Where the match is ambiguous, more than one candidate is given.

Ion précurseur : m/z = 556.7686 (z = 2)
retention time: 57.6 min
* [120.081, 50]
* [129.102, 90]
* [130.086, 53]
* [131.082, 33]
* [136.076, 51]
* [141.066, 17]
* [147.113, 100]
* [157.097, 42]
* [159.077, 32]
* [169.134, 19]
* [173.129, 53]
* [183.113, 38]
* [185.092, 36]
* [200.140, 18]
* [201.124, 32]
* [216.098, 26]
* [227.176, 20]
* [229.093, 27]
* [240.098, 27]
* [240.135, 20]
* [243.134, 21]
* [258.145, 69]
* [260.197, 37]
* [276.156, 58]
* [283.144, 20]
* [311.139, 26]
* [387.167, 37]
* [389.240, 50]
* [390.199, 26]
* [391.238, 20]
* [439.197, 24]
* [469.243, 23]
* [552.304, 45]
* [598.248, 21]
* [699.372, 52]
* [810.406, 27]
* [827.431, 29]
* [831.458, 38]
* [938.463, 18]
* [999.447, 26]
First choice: ISNDEYMIK
Confidence: tentative
Not ruled out: LSNDEYMLK, tentative; LSNDEYMIK, speculative
Measured neutral mass: 1111.523 Da
Peak assignments (first sequence):
* [120.081, 50] = none
* [129.102, 90] = y1-18
* [130.086, 53] = y1-17
* [131.082, 33] = none
* [136.076, 51] = imm(Y)
* [141.066, 17] = none
* [147.113, 100] = y1
* [157.097, 42] = none
* [159.077, 32] = none
* [169.134, 19] = none
* [173.129, 53] = a2
* [183.113, 38] = b2-18
* [185.092, 36] = none
* [200.140, 18] = none
* [201.124, 32] = b2
* [216.098, 26] = none
* [227.176, 20] = none
* [229.093, 27] = none
* [240.098, 27] = none
* [240.135, 20] = none
* [243.134, 21] = none
* [258.145, 69] = none
* [260.197, 37] = y2
* [276.156, 58] = none
* [283.144, 20] = none
* [311.139, 26] = none
* [387.167, 37] = none
* [389.240, 50] = none
* [390.199, 26] = none
* [391.238, 20] = y3
* [439.197, 24] = none
* [469.243, 23] = none
* [552.304, 45] = none
* [598.248, 21] = none
* [699.372, 52] = none
* [810.406, 27] = none
* [827.431, 29] = none
* [831.458, 38] = none
* [938.463, 18] = none
* [999.447, 26] = y8

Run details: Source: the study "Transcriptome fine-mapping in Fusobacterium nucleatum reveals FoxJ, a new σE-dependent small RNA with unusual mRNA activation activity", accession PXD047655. Source species: Fusobacterium nucleatum subsp. nucleatum ATCC 23726. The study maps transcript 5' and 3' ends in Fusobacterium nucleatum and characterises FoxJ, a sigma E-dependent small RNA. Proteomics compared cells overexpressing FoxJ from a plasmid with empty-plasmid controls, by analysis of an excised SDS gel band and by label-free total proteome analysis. Conditions of this sample: strain: ATCC 23726; material: cells; genome: NZ_CP028109.1. Digestion: trypsin. MS/MS on Orbitrap Fusion, fragmentation by HCD.